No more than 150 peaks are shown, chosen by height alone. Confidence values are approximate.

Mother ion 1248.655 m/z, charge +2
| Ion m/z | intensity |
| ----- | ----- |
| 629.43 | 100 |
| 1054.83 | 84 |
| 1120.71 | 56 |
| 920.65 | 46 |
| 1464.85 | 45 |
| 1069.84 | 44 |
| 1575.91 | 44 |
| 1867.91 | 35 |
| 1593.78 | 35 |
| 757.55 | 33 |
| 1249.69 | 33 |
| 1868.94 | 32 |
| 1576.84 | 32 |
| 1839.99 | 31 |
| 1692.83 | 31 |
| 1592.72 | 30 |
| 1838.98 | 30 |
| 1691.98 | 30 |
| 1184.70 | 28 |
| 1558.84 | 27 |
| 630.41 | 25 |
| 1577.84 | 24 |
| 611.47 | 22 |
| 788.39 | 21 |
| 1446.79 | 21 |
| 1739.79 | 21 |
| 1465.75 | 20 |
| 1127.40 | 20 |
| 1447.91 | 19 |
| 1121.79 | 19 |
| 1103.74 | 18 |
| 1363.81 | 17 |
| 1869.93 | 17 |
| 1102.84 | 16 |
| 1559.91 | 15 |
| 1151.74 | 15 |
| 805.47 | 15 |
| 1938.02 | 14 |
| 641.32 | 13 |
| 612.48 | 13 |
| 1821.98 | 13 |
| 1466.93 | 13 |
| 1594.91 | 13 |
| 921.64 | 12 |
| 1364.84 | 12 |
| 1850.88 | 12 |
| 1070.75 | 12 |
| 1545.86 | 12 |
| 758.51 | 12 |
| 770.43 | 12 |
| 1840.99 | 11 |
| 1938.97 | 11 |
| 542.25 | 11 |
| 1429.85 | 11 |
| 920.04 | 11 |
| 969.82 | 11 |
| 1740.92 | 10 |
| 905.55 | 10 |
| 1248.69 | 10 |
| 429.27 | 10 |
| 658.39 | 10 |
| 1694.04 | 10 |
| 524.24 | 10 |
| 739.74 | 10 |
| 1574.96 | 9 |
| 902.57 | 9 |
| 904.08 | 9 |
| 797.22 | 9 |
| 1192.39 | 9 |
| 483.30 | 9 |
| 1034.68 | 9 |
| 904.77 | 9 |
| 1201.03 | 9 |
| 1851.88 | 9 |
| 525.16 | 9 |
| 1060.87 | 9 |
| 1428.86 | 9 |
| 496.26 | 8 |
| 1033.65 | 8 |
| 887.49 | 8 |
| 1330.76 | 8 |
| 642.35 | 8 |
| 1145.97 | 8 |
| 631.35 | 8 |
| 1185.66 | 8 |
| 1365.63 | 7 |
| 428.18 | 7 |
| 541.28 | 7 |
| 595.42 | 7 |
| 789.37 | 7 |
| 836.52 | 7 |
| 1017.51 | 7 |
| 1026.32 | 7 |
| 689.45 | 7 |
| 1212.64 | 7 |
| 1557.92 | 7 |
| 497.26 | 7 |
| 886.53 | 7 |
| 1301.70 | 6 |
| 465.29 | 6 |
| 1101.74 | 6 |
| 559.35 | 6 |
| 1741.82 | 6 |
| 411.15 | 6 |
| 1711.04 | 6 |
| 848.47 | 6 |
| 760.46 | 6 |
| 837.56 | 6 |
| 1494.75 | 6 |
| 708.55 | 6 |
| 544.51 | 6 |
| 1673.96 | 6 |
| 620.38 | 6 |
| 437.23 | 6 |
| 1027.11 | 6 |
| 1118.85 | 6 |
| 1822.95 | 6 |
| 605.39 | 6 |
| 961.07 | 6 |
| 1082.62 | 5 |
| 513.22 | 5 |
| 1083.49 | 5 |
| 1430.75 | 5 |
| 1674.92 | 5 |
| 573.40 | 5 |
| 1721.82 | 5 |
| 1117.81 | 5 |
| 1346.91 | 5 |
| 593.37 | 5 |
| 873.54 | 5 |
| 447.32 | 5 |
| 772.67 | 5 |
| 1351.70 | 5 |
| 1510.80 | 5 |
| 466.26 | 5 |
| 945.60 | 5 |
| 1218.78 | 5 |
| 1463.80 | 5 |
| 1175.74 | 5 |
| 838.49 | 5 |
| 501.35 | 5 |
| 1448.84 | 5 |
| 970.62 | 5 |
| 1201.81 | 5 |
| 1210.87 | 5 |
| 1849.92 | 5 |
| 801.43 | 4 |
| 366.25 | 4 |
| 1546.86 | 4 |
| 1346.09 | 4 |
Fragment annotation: 629.43 (y6); 757.55 (y7 +K); 920.65 (y8 +Y); 1033.65 (y9 +I); 1120.71 (y10 +S); 1363.81 (y12 +DK); 1464.85 (y13 +T); 1592.72 (y14 +Q); 797.22 (y14²⁺); 1691.98 (y15 +V); 1838.98 (y16 +F); 920.04 (y16²⁺); 1938.02 (y17 +V); 969.82 (y17²⁺); 1026.32 (y18²⁺ +L); 1069.84 (y19²⁺ +S); 1127.40 (y20²⁺ +D); 559.35 (b5); 658.39 (b6 +V); 805.47 (b7 +F); 1463.80 (b13); 1739.79 (b15 +IY); 1867.91 (b16 +K); 611.47 (y6-H2O); 902.57 (y8-H2O); 1103.74 (y10-NH3); 1575.91 (y14-NH3); 1673.96 (y15-H2O); 1821.98 (y16-NH3); 428.18 (b4-H2O); 429.27 (b4-NH3); 541.28 (b5-H2O); 542.25 (b5-NH3); 641.32 (b6-NH3); 788.39 (b7-NH3); 886.53 (b8-H2O); 887.49 (b8-NH3); 1558.84 (b14-H2O); 1721.82 (b15-H2O); 1849.92 (b16-H2O); 1850.88 (b16-NH3); 1446.79 (y13-H2O or b13-NH3); 630.41 (y6 13C); 758.51 (y7 13C); 789.37 (b7-NH3 13C); 921.64 (y8 13C); 1121.79 (y10 13C); 1364.84 (y12 13C); 1465.75 (y13 13C); 1559.91 (b14-H2O 13C); 1593.78 (y14 13C); 1692.83 (y15 13C); 1740.92 (b15 13C); 1822.95 (y16-NH3 13C); 1839.99 (y16 13C); 1851.88 (b16-NH3 13C); 1868.94 (b16 13C); 1938.97 (y17 13C)
Putative peptide: NEDSLVFVQTDKSIYKPGQTVK
Match confidence: almost certain
Not ruled out: none in contention
PTMs: none
Formula: C111H178N28O37
Theoretical neutral mass: 2495.2908 Da
Bonds covered: 14 of 21
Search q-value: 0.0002
Protein: Alpha-2-macroglobulin (A2M, P01023)
Species: Homo sapiens
Neutral mass: 2495.295 Da
Stretches of unproven order: N1-E2, D11-K12, P17-K22

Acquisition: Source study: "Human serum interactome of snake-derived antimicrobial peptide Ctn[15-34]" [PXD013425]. Source species: Homo sapiens. Proteolysis: trypsin. Instrument and fragmentation method: LTQ Orbitrap Velos, CID. Fragment m/z values are accurate only to about 0.5.